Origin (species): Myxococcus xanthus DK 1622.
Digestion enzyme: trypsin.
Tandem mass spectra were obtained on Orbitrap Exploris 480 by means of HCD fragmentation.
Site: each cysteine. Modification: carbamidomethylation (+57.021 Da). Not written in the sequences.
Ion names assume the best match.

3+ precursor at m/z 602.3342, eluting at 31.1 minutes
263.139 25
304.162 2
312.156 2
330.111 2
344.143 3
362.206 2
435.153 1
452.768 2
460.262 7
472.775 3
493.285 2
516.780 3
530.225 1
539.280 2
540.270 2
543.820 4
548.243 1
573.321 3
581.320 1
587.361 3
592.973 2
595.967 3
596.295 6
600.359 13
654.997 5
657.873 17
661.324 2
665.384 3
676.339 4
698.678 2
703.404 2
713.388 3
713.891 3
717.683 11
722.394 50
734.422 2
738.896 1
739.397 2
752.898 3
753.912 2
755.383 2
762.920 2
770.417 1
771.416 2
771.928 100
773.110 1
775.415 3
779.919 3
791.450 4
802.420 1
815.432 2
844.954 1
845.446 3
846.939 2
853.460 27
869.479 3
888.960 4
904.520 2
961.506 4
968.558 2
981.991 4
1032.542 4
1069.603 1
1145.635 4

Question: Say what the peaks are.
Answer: y2 +ER at 304.162, y3 +R at 460.262, y9^2 at 543.820, y10^2 +L at 600.359, y11^2 +D at 657.873, y12^2 +E at 722.394, y13^2 +V at 771.928, y14^2 +Y at 853.460, b2 +VY at 263.139, b3 +V at 362.206, y6-NH3 at 770.417, y7-NH3 at 869.479, y8-NH3 at 968.558, y9-NH3 at 1069.603, y12-H2O^2 at 713.388, y13-H2O^2 at 762.920, y14-NH3^2 at 844.954, internal-VED at 344.143, y12-H2O^2 iso1 at 713.891

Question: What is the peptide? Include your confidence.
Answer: VYVEDLTVVVLDRER
Reliability: 99%
Alternatives: n/a
Further peaks fit a co-eluting peptide: LSEM(+15.99)ALLASVVHTYQK, 3+, precursor 602.65. Ions: y4 at 539.280, b6 at 661.324, y5 at 676.339, y6 at 775.415, b8 at 845.446, y8 at 961.506, y9 at 1032.542, y10 at 1145.635